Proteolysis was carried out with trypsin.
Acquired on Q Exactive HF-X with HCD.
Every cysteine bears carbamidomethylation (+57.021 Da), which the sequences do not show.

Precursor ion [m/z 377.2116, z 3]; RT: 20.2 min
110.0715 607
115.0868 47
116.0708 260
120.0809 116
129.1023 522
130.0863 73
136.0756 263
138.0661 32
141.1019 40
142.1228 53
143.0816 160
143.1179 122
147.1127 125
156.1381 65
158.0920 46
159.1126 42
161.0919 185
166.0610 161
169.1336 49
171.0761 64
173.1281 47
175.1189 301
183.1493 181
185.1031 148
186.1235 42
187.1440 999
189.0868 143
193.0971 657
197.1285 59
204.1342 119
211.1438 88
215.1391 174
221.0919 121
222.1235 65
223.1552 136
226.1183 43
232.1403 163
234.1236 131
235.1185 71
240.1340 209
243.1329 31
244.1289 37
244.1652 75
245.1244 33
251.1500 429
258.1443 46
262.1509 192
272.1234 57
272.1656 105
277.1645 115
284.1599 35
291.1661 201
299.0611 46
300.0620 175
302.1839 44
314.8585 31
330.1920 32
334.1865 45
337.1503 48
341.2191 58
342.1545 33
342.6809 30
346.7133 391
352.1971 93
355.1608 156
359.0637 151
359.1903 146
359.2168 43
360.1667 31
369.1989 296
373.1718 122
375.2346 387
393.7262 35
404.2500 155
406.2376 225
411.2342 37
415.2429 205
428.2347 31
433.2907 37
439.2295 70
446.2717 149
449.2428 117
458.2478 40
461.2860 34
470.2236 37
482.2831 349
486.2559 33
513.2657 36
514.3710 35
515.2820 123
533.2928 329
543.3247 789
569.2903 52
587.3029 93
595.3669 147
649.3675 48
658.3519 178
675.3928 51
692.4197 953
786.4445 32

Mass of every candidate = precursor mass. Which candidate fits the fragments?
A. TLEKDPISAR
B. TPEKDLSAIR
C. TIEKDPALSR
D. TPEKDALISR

C (TIEKDPALSR).

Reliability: near certain
Fragment annotation: y1-NH3+ 158.0920, y1+ 175.1189, a2+ 187.1440, b2-H2O+ 197.1285, b2+ 215.1391, y2-NH3+ 245.1244, y2+ 262.1509, y5++ 272.1656, b6++ 342.6809, internal-EKD-H2O 355.1608, b7-H2O++ 369.1989, internal-EKD 373.1718, y3+ 375.2346, y7++ 393.7262, y4+ 446.2717, y8-H2O++ 449.2428, y8++ 458.2478, internal-EKDP 470.2236, internal-IEKD 486.2559, y5+ 543.3247, b5-H2O+ 569.2903, b5+ 587.3029, y6+ 658.3519, y7+ 786.4445
Probable co-eluting peptide: STLHPILHGR (3+), giving b2+ 189.0868, y2+ 232.1403, b4+ 439.2295, y4+ 482.2831, y5+ 595.3669, b6+ 649.3675, y6+ 692.4197